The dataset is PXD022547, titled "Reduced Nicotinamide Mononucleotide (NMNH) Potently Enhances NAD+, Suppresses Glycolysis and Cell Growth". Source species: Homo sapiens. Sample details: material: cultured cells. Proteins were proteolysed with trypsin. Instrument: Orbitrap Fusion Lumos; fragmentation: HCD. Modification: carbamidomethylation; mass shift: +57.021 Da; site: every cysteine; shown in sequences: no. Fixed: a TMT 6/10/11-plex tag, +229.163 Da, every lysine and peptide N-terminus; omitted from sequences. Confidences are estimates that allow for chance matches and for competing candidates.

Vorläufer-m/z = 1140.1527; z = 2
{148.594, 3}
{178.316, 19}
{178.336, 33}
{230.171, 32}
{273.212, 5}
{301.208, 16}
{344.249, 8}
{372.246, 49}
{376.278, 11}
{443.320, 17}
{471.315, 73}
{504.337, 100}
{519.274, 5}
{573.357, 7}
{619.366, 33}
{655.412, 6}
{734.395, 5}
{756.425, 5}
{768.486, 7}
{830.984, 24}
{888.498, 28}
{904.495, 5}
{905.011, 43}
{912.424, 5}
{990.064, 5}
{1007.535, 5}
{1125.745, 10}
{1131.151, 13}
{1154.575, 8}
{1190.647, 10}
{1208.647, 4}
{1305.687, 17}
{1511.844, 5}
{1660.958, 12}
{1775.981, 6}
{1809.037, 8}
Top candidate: AAVPSIKFCLDN[Deamidated]GAK
Assignment confidence: near certain
Cleavages seen: 9 of 14 | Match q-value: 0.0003 | Source protein: Phosphoglycerate kinase 1 (PGK1, P00558) | Protein's organism: Homo sapiens | Neutral mass: 2278.291 Da
Peak annotations: 376.278 (y1); 504.337 (y3); 619.366 (y4); 734.395 (y5); 1154.575 (y8); 1511.844 (y9); 756.425 (y9²⁺); 905.011 (y12²⁺); 990.064 (y14²⁺); 301.208 (b1); 372.246 (b2); 471.315 (b3); 768.486 (b6); 1125.745 (b7); 1660.958 (b11); 830.984 (b11²⁺); 1775.981 (b12); 888.498 (b12²⁺); 273.212 (a1); 344.249 (a2); 443.320 (a3); 1131.151 (prec-H2O²⁺); 230.171 (whole tag)